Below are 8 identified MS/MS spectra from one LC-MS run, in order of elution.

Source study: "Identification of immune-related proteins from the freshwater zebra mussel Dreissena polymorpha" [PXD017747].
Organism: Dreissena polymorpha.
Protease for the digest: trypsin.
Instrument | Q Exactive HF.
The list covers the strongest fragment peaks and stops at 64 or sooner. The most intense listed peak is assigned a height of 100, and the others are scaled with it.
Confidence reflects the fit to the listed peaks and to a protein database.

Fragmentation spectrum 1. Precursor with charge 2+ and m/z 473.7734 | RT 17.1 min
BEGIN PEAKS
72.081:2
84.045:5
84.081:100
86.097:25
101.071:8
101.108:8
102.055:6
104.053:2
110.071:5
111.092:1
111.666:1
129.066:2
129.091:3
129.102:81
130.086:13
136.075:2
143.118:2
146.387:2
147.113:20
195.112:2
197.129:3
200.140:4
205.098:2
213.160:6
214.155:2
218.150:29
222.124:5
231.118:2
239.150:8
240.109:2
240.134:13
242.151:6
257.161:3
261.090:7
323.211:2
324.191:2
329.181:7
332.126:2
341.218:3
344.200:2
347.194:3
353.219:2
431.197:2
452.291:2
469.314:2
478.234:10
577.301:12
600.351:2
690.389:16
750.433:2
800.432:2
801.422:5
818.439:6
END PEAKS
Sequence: KQIVMEAK 99%
Modifications: none
Protein match: Uncharacterized protein (DPMN_134319, A0A9D4FYQ4)
Annotated peaks:
84.081  imm. K-NH3
129.102  y1-H2O
218.150  y2
86.097  imm. L/I
147.113  y1
690.389  y6
130.086  y1-NH3
240.134  b2-NH3
577.301  y5
478.234  y4
239.150  b2-H2O
101.108  a1
101.071  imm. Q
261.090  int ME
329.181  y3-H2O
102.055  imm. E
242.151  int QI
818.439  y7
213.160  int IV
84.045  imm. E-H2O
801.422  y7-NH3
200.140  y2-H2O
341.218  int QIV
347.194  y3
257.161  b2
72.081  imm. V
353.219  b3-NH3
431.197  int VMEA
332.126  int MEA
344.200  int IVM
104.053  imm. M
800.432  b7
469.314  b4
214.155  int QI-CO
231.118  int VM
600.351  b5
452.291  b4-NH3

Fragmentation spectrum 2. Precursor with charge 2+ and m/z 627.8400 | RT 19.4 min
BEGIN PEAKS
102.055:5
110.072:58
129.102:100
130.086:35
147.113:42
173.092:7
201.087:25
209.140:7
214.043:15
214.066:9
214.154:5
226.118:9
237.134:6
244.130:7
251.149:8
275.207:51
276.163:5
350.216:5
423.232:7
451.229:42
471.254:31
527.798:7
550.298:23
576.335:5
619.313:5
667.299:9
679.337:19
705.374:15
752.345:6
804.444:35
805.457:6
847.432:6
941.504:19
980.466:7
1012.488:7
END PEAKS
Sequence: AEIHVESVDKK 99%
Modifications: none
Annotated peaks:
129.102  y1-H2O
110.072  imm. H
275.207  y2
147.113  y1
451.229  b4
130.086  y1-NH3
804.444  y7
471.254  y8²⁺
201.087  b2
550.298  b5
941.504  y8
679.337  b6
705.374  y6
251.149  int IH
980.466  b9
209.140  int HV-CO
527.798  y9²⁺
244.130  int DK
173.092  a2
423.232  a4
237.134  int HV
847.432  b8-H2O
576.335  y5
102.055  imm. E
350.216  int IHV

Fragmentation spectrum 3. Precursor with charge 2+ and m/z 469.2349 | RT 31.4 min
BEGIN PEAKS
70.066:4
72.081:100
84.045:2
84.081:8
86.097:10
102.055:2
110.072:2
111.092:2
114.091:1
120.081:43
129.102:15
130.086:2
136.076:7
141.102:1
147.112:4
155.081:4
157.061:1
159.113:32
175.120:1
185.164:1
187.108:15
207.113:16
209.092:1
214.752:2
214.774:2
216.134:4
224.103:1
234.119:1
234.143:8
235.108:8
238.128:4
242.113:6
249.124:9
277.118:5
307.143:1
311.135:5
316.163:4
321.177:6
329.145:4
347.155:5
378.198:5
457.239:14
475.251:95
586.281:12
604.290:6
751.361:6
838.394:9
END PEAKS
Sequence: VSFEPGSSK 99%
Modifications: none
Protein match: Macroglobulin domain-containing protein (DPMN_128610, A0A9D4JVX0)
Annotated peaks:
72.081  imm. V
475.251  y5
120.081  imm. F
159.113  a2
207.113  int SF-CO
187.108  b2
129.102  y1-H2O
457.239  y5-H2O
586.281  y6-H2O
249.124  int FE-CO
838.394  y8
235.108  int SF
84.081  imm. K-NH3
234.143  y2
751.361  y7
321.177  y3
242.113  int PGS
604.290  y6
378.198  y4
277.118  int FE
155.081  int PG
147.112  y1
316.163  b3-H2O
238.128  y5²⁺
329.145  int PGSS
70.066  imm. P
216.134  y2-H2O
130.086  y1-NH3
84.045  imm. E-H2O
102.055  imm. E
224.103  int PGS-H2O

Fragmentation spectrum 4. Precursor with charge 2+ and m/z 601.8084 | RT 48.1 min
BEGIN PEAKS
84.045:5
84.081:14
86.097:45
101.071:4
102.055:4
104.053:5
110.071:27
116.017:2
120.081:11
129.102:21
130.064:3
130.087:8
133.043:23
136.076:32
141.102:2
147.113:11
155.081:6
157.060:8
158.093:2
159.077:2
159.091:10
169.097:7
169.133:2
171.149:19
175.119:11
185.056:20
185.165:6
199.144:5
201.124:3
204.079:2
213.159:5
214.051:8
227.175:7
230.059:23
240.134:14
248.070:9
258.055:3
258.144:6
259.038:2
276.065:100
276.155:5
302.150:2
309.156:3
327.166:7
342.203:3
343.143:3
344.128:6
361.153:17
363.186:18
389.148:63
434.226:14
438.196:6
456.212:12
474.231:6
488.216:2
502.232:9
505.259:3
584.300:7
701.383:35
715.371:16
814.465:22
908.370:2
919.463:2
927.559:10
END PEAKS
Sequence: C(cam)DILVPAASEK 99%
Modifications: carbamidomethylation on C1
Protein match: glutamate dehydrogenase [NAD(P)(+)] (DPMN_024306, A0A9D4LPJ0)
Annotated peaks:
276.065  b2
389.148  b3
86.097  imm. L/I
701.383  y7
133.043  a1
814.465  y8
129.102  y1-H2O
363.186  y3
361.153  a3
84.081  imm. K-NH3
240.134  int PAA
434.226  y4
456.212  int PAASE
147.113  y1
502.232  b4
248.070  a2
130.087  y1-NH3
169.097  int PA
227.175  int IL
327.166  int PAAS
584.300  y6-H2O
185.165  int LV-CO
258.144  y2-H2O
84.045  imm. E-H2O
276.155  y2
213.159  int LV
102.055  imm. E
258.055  b2-H2O
505.259  y5
342.203  int DIL
141.102  int PA-CO
159.077  int AS

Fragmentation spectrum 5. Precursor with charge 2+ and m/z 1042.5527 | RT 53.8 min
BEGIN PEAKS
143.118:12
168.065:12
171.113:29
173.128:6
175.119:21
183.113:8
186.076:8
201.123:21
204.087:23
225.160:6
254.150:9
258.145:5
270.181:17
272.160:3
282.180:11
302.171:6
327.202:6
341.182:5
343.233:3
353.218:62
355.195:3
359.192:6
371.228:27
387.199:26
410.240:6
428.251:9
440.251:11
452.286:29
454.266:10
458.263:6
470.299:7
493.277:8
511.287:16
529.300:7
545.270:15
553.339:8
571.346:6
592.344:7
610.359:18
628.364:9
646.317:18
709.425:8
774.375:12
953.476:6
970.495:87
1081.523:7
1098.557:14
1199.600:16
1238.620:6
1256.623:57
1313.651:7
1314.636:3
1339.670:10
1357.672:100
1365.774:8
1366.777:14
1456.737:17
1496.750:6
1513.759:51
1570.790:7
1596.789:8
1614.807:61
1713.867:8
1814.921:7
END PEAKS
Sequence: AVVTVTGVTGTQPVQTGTPDR 99%
Modifications: none
Protein match: Chitin-binding type-2 domain-containing protein (DPMN_064731, A0A9D4CE42)
Annotated peaks:
1357.672  y13
970.495  y9
353.218  b4-H2O
1614.807  y16
1256.623  y12
1513.759  y15
452.286  b5-H2O
171.113  b2
371.228  b4
387.199  y3
175.119  y1
201.123  int VT
646.317  y6
610.359  b7-H2O
1456.737  y14
270.181  b3
1199.600  y11
545.270  y5
1098.557  y10
774.375  y7
143.118  a2
1339.670  y13-H2O
628.364  b7
183.113  int VT-H2O
1713.867  y17
1596.789  y16-H2O
553.339  b6-H2O
709.425  b8-H2O
1814.921  y18
1081.523  y10-NH3
470.299  b5
953.476  y9-NH3
302.171  int TVT
359.192  int TVTG
1238.620  y12-H2O
571.346  b6
173.128  int VT-CO
258.145  int VTG
343.233  a4

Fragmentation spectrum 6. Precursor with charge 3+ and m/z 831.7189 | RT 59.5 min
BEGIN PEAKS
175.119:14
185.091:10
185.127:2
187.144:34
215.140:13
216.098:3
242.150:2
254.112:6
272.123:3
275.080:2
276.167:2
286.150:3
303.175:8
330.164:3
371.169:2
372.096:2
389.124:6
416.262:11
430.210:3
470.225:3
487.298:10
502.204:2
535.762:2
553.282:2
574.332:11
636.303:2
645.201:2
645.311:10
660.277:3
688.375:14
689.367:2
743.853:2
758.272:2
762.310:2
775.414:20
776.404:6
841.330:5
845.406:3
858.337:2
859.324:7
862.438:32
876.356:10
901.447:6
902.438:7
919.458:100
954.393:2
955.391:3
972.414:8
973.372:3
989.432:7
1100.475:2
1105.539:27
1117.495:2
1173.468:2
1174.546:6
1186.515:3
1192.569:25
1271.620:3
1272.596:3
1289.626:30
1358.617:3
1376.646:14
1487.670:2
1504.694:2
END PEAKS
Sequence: TLDGTC(cam)NNLQSPSWGSSNSALQR 99%
Modifications: carbamidomethylation on C6
Annotated peaks:
919.458  y9
187.144  a2
862.438  y8
1289.626  y12
1105.539  y10
1192.569  y11
775.414  y7
175.119  y1
688.375  y6
1376.646  y13
215.140  b2
574.332  y5
416.262  y3
487.298  y4
645.311  y12²⁺
876.356  b8
185.091  int SP
972.414  b9-NH3
303.175  y2
902.438  y9-NH3
859.324  b8-NH3
989.432  b9
901.447  y9-H2O
389.124  int C(cam)NN
1174.546  y11-H2O
254.112  int SPS-H2O
272.123  int SPS
1271.620  y12-H2O
1272.596  y12-NH3
1186.515  b11-H2O
470.225  b5-H2O
216.098  int QS
286.150  y2-NH3
845.406  y8-NH3
330.164  b3
371.169  int PSW
858.337  b8-H2O
185.127  int AL
242.150  int LQ
1504.694  y14
1117.495  b10
275.080  int C(cam)N
1487.670  y14-NH3
1100.475  b10-NH3
743.853  y14-H2O²⁺
553.282  y10²⁺
762.310  b7
636.303  y12-H2O²⁺

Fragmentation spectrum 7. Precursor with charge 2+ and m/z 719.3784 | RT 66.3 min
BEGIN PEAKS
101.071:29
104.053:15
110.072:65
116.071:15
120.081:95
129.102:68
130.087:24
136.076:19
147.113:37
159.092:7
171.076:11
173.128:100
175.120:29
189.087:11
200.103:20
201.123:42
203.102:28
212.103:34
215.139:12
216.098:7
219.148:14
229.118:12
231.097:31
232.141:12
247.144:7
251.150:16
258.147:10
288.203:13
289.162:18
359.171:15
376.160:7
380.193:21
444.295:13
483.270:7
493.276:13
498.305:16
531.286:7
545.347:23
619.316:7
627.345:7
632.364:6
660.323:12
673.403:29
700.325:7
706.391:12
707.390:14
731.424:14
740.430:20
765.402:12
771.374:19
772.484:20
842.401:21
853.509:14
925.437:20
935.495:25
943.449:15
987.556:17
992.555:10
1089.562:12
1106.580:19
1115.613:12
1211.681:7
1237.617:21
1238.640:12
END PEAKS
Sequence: SIMNNFVKDLEK 90%
Modifications: none
Protein match: Uncharacterized protein (DPMN_128618, A0A9D4H3H2)
Annotated peaks:
173.128  a2
120.081  imm. F
129.102  y1-H2O
201.123  b2
147.113  y1
130.087  y1-NH3
1237.617  y10
1106.580  y9
104.053  imm. M
731.424  y6
1089.562  y9-NH3
258.147  y2-H2O
992.555  y8
619.316  y10²⁺
376.160  int NNF
632.364  y5

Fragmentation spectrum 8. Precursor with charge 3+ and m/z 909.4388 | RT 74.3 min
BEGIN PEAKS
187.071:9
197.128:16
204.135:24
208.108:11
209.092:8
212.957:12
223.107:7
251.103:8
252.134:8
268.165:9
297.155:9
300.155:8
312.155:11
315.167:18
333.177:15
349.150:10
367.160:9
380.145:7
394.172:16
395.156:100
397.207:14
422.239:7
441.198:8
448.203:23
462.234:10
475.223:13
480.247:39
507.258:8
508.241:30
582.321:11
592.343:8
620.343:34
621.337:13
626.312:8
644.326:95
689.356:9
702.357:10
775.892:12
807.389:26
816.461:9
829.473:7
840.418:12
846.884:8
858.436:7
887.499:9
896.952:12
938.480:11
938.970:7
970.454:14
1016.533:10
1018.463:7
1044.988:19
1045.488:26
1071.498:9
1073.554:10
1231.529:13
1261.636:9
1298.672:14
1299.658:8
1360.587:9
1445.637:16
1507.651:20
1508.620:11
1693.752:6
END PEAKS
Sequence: QPADIIPVAEGKFEC(cam)TYYPVDEGK 99%
Modifications: carbamidomethylation on C15
Protein match: Uncharacterized protein (DPMN_118122, A0A9D4JN80)
Annotated peaks:
395.156  b4-NH3
644.326  y6
620.343  b6-H2O
508.241  b5-NH3
1045.488  y18²⁺ isotope
807.389  y7
204.135  y2
448.203  y4
1507.651  y12
1044.988  y18²⁺
315.167  y3-H2O
394.172  b4-H2O
197.128  int PV
333.177  y3
397.207  int PADI
970.454  y8
1231.529  y10
208.108  b2-H2O
582.321  int PVAEGK
312.155  int PVD
1016.533  b10-H2O
1073.554  b11-H2O
462.234  int EGKF
1071.498  y9
816.461  b8-H2O
297.155  b3
1360.587  y11
887.499  b9-H2O
268.165  int PVA
187.071  int AD
507.258  b5-H2O
441.198  int PVDE
300.155  int ADI
209.092  b2-NH3
626.312  y6-H2O
846.884  y14²⁺